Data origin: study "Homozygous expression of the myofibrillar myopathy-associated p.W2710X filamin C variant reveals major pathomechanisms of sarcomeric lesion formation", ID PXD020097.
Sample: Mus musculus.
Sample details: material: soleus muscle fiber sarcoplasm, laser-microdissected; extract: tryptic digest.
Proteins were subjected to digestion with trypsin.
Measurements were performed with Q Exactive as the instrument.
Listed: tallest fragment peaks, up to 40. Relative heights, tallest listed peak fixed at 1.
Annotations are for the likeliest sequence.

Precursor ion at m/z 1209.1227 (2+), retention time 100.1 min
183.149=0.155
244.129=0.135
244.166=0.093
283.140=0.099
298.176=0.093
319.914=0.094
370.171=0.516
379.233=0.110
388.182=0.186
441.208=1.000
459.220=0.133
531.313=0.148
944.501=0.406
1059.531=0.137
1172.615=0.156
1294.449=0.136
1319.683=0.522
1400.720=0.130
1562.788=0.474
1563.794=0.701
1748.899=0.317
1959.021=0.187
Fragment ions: 244.166: y2 | 531.313: y5 | 944.501: y9 | 1059.531: y10 | 1172.615: y11 | 1319.683: y12 | 1562.788: y14 | 1748.899: y16 | 1959.021: y18 | 244.129: b2 | 388.182: b4 | 459.220: b5 | 283.140: b3-H2O | 370.171: b4-H2O | 441.208: b5-H2O | 298.176: int. PIS | 1563.794: y14 isotope
Proposed peptides:
1. (cam)-VSGSAPISVGWFLDGNEIISSPK (75%)
Neutral mass: 2416.231 Da